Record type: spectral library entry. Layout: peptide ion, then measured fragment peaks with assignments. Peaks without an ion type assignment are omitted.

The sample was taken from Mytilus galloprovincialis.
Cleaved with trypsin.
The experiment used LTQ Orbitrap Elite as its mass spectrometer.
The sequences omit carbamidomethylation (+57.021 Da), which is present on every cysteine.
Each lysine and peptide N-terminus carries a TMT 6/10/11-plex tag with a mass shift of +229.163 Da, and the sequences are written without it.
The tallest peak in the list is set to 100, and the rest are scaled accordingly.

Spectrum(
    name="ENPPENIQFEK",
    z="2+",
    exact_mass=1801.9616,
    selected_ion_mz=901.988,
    Mz=[230.170, 324.155, 331.218, 341.146, 359.213, 376.276, 438.198, 454.229, 473.256, 505.320, 551.280, 570.309, 652.386, 679.339, 763.416, 780.446, 893.536, 910.446, 1007.567, 1023.521, 1233.663, 1330.716],
    int=[100.0, 6.4, 35.9, 15.8, 47.7, 27.0, 17.7, 6.0, 55.9, 15.0, 8.2, 14.7, 28.1, 7.1, 7.6, 15.7, 10.6, 15.2, 7.3, 7.7, 18.2, 15.5],
    assignment=["cleaved tag", "int(PPE)", "a1", "int(PEN)", "b1", "y1", "int(NPPE)", "int(PENI)", "b2", "y2", "int(PPENI)", "b3", "y3", "int(PPENIQ)", "y4-NH3", "y4", "y5", "b6", "y6", "b7", "y8", "y9"]
)
Confidence: very strong

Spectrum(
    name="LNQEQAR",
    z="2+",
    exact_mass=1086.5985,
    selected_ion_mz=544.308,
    Mz=[101.070, 102.055, 112.087, 158.092, 175.119, 229.130, 230.171, 246.156, 315.260, 343.255, 357.189, 372.151, 374.215, 429.302, 457.298, 503.257, 557.362, 568.328, 585.357, 614.288, 631.316, 686.404, 697.372, 714.399, 728.332, 745.360, 814.462, 842.459, 1087.604],
    int=[13.3, 9.3, 6.0, 29.7, 69.6, 15.2, 100.0, 14.5, 28.6, 34.7, 8.2, 14.5, 25.7, 5.2, 44.5, 8.5, 24.4, 4.8, 50.0, 4.6, 12.1, 26.6, 6.0, 45.3, 11.2, 38.3, 7.1, 14.0, 51.5],
    assignment=["Q immonium", "E immonium", "R-NH3 immonium", "y1-NH3", "y1", "y2-NH3", "cleaved tag", "y2", "a1", "b1", "y3-NH3", "int(NQE)", "y3", "a2", "b2", "y4", "a3", "b3-NH3", "b3", "y5-NH3", "y5", "a4", "b4-NH3", "b4", "y6-NH3", "y6", "a5", "b5", "p"]
)
Confidence: very strong

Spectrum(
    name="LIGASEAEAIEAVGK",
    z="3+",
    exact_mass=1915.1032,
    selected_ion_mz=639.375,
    Mz=[102.054, 201.087, 230.170, 315.259, 343.254, 376.276, 433.298, 456.340, 513.359, 532.365, 584.398, 603.405, 653.415, 671.426, 732.444, 772.472, 782.457, 800.471, 871.512, 1000.552, 1071.597],
    int=[33.7, 35.1, 59.8, 13.3, 29.0, 33.7, 98.0, 18.4, 23.7, 43.3, 37.8, 39.3, 30.3, 27.1, 15.8, 15.1, 16.2, 100.0, 55.1, 65.9, 49.5],
    assignment=["E immonium", "int(EA)", "cleaved tag", "a1", "b1", "y1", "y2", "b2", "b3", "y3", "b4", "y4", "b5-H2O", "b5", "y5", "a6", "b6-H2O", "b6", "b7", "b8", "b9"]
)
Confidence: very strong

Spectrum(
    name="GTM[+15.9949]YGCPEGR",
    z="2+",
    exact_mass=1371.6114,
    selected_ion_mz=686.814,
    Mz=[133.043, 136.076, 158.093, 175.119, 215.114, 230.170, 232.141, 259.197, 284.124, 287.192, 360.245, 388.240, 441.210, 458.236, 471.277, 535.275, 601.240, 634.342, 675.290, 691.363, 821.324, 838.351, 851.393, 921.388, 1022.437, 1077.487],
    int=[21.9, 23.2, 26.9, 56.0, 15.3, 72.8, 100.0, 13.7, 11.0, 32.3, 57.6, 34.0, 82.1, 53.6, 42.8, 16.3, 59.9, 21.1, 34.6, 65.1, 23.6, 49.1, 59.9, 23.7, 15.4, 14.2],
    assignment=["C(cam) immonium", "Y immonium", "y1-NH3", "y1", "y2-NH3", "cleaved tag", "y2", "a1", "int(PEG)", "b1", "a2", "b2", "y4-NH3", "y4", "b3-CH4SO", "b3", "y5-NH3", "b4-CH4SO", "y6", "b5-CH4SO", "y7-NH3", "y7", "b6-CH4SO", "y8-CH4SO", "y9-CH4SO", "b8-CH4SO"]
)
Confidence: very strong

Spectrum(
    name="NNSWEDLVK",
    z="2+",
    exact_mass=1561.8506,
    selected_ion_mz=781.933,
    Mz=[230.170, 316.218, 344.213, 376.275, 430.262, 458.257, 475.344, 517.294, 545.289, 588.428, 703.373, 703.452, 731.367, 832.495, 860.407, 957.424, 958.410, 975.435, 1018.576, 1088.513, 1187.591],
    int=[100.0, 11.0, 17.5, 32.6, 8.0, 13.3, 17.3, 9.2, 16.1, 18.9, 8.8, 9.6, 6.3, 4.3, 7.6, 4.3, 11.9, 56.2, 4.5, 7.7, 4.5],
    assignment=["cleaved tag", "a1", "b1", "y1", "a2", "b2", "y2", "a3", "b3", "y3", "a4", "y4", "b4", "y5", "b5", "b6-H2O", "b6-NH3", "b6", "y6", "b7", "b8"]
)
Confidence: very strong